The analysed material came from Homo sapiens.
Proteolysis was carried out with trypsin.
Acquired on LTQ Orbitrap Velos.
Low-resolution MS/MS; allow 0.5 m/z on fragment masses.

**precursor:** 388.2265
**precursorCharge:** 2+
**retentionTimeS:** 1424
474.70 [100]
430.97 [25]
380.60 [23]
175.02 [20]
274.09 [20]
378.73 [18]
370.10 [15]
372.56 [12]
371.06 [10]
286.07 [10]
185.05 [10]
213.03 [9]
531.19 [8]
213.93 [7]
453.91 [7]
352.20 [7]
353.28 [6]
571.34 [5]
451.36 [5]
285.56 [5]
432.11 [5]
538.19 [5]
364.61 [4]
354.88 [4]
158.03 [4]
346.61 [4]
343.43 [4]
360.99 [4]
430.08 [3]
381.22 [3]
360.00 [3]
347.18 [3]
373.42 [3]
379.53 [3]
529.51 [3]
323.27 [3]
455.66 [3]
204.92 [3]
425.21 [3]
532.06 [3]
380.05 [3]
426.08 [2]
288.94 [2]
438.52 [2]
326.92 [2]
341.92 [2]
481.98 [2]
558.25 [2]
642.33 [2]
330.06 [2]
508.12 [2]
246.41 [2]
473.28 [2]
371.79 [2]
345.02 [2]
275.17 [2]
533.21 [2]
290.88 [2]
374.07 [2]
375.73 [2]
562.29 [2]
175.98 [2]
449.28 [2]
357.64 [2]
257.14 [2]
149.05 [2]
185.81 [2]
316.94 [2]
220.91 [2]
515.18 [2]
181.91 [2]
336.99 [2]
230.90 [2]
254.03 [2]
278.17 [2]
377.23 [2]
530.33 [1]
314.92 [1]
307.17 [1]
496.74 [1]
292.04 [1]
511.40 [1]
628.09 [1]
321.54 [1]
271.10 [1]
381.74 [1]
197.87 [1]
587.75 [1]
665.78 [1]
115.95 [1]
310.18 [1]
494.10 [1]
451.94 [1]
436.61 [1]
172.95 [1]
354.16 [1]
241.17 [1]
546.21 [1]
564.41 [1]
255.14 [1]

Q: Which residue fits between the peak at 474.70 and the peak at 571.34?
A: The step is 96.64; proline (P) has residue mass 97.05 and matches it.

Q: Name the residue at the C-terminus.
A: Arginine, written R.

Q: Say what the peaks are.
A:
mz,ion
175.02,y1 +R
474.70,y4 +SLV
571.34,y5 +P
286.07,y5^2+
204.92,b2 +FG
158.03,y1-NH3
370.10,y3-NH3
274.09,y2 or a3

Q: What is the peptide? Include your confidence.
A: {"FGPSLVR": "90%"}

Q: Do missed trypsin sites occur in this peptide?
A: Missed cleavages: none.

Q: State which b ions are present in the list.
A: b2.